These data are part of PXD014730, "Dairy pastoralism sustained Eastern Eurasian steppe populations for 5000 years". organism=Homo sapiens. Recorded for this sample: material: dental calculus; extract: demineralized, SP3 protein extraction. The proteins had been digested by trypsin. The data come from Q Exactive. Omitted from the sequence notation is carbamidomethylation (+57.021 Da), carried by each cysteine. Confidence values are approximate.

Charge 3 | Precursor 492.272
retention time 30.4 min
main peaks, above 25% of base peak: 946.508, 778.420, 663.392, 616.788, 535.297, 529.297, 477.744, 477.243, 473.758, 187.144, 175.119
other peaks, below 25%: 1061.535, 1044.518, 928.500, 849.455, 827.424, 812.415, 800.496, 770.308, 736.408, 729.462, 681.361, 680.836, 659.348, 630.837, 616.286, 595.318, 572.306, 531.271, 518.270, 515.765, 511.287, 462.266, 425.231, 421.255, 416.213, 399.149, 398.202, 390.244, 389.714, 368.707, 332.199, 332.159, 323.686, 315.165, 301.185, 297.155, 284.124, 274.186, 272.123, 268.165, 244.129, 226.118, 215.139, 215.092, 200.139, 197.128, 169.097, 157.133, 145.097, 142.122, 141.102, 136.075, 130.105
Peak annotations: y1 (175.119) | y8 (946.508) | y8^2+ (473.758) | y9 (1061.535) | y9^2+ (531.271) | y10^2+ (595.318) | y11^2+ (630.837) | y12^2+ (681.361) | b2 (215.139) | b5 (529.297) | y8-H2O (928.500) | y9-NH3 (1044.518) | b2-H2O (197.128) | b3-H2O (268.165) | b5-H2O (511.287) | b6-NH3 (659.348) | a2 (187.144)
Top hit: LTAKDFADIPN[Deamidated]LR
Match confidence: medium
Measured neutral mass: 1473.794 Da